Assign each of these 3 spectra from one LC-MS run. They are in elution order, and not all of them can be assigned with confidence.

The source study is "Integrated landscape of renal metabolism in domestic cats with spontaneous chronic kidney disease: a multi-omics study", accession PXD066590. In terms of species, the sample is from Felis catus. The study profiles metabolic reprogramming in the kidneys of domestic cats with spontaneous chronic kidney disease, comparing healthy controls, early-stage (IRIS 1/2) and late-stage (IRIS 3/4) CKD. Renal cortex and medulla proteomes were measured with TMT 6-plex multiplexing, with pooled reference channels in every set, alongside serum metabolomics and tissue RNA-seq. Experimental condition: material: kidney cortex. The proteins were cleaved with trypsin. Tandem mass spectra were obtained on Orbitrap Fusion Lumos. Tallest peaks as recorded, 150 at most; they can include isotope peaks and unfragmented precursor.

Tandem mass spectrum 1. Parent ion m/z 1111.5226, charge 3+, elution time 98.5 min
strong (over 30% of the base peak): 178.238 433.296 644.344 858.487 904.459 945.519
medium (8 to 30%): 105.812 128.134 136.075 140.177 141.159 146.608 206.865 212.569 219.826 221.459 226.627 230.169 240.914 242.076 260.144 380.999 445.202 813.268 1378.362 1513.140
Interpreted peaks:
433.296 → y(2)
858.487 → y(6)
945.519 → y(7)
644.344 → b(4)
904.459 → b(6)
136.075 → Imm-Y
230.169 → cleaved tag
128.134 → reporter ion
Likeliest peptide: (+229.16)-LGEDPYYTEN(+0.98)GGGQGYSSGPGASPEAQGK(+229.16) (55%)

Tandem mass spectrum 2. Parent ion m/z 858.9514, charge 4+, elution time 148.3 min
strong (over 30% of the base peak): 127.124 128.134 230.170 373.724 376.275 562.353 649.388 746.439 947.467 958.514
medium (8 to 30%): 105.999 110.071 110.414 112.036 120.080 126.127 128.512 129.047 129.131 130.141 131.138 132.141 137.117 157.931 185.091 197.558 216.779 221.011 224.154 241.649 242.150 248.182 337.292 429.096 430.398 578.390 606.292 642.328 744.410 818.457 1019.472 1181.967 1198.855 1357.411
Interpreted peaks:
376.275 → y(1)
562.353 → y(2)
649.388 → y(3)
746.439 → y(4)
373.724 → y(4)(2+)
958.514 → y(6)
606.292 → b(6)
947.467 → b(10)
744.410 → b(16)(2+)
185.091 → int. SP
242.150 → int. GLA
110.071 → Imm-H
120.080 → Imm-F
230.170 → cleaved tag
126.127 → reporter ion
127.124 → reporter ion
128.134 → reporter ion
129.131 → reporter ion
130.141 → reporter ion
131.138 → reporter ion
Likeliest peptide: VHSPNAANVGLALVSGYNLFHEAIPDPSWK(+229.16) (90%)
Elemental formula: C155[13C]4H239N40[15N]O44
Source protein: D-amino-acid oxidase (DAO, A0ABI8ACL7)
Protein positions: 79-108
Organism: Felis catus

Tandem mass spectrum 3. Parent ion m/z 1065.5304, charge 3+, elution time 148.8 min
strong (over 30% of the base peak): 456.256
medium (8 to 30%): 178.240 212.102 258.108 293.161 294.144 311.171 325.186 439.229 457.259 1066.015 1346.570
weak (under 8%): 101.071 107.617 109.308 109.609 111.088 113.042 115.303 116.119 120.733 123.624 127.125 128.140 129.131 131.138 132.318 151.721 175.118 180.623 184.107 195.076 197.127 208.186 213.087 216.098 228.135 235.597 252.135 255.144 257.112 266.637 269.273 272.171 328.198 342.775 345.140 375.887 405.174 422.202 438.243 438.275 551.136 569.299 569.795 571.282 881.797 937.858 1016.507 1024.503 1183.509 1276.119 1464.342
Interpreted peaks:
175.118 → y(1)
272.171 → y(2)
456.256 → y(4)
571.282 → y(5)
1183.509 → y(10)
1346.570 → y(11)
212.102 → b(2)
311.171 → b(3)
439.229 → b(4)
1024.503 → b(9)
255.144 → y(2)-NH3
438.243 → y(4)-H2O
195.076 → b(2)-NH3
293.161 → b(3)-H2O
294.144 → b(3)-NH3
422.202 → b(4)-NH3
184.107 → a(2)
197.127 → int. PV
213.087 → int. DP
216.098 → int. SQ
228.135 → int. VQ
258.108 → int. QE
325.186 → int. PVQ
345.140 → int. SQE
101.071 → Imm-Q
127.125 → reporter ion
128.140 → reporter ion
129.131 → reporter ion
131.138 → reporter ion
457.259 → y(4)+i
Likeliest peptide: NPVQISQEQLLALETALYC(+57.02)THVDDPSPR (90%)
Elemental formula: C138H220N38O47S
Source protein: Carbonic anhydrase (CA12, A0ABI7ZJ38)
Protein positions: 240-267
Organism: Felis catus